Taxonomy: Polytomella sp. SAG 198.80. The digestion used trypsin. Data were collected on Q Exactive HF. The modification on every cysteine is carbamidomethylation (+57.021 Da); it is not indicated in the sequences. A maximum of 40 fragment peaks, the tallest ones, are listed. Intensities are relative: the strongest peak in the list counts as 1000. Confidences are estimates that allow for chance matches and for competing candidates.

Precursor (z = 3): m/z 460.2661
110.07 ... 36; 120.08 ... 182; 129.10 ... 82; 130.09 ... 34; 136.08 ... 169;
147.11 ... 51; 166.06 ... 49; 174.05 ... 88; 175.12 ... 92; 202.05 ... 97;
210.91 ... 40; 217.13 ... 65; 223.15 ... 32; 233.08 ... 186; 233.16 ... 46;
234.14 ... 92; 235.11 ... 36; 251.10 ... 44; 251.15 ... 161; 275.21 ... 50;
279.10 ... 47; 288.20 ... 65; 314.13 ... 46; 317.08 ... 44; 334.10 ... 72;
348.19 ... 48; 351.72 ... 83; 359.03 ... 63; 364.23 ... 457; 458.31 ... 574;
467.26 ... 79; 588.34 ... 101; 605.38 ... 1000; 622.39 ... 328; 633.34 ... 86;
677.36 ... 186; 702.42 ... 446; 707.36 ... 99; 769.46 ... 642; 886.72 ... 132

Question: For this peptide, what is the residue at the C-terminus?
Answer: Arginine, i.e. R.

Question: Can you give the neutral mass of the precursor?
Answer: The calculation (m/z − 1.00728) × 3 returns 1377.776 Da.

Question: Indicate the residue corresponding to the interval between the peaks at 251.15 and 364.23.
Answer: The residue mass of leucine or isoleucine (L/I) is 113.08, which matches the gap of 113.08.

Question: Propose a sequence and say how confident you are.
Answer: IHLPDTPFGLLR, probability 99%

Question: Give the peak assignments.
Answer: 110.07 (immonium H); 120.08 (immonium F); 175.12 (y1); 223.15 (a2); 251.15 (b2); 288.20 (y2); 351.72 (y6²⁺); 364.23 (b3); 458.31 (y4); 605.38 (y5); 677.36 (b6); 702.42 (y6)